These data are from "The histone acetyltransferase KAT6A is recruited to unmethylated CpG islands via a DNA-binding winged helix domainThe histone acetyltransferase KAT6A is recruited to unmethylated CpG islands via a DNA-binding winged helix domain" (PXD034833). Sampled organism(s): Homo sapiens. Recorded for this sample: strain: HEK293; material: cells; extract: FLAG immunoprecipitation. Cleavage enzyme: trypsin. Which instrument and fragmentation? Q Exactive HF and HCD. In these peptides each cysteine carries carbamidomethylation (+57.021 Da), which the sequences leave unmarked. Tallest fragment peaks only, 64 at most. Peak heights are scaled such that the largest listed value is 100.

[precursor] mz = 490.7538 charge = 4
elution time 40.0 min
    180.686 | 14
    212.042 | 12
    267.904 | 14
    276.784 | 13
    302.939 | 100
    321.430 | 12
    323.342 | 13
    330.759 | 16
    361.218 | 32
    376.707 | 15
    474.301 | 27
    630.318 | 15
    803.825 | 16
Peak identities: 361.218: y3 +SVR | 474.301: y4 +I
Peptide matches:
* EQAKEACKAAAEQAISVR [possible]
Precursor neutral mass: 1958.986 Da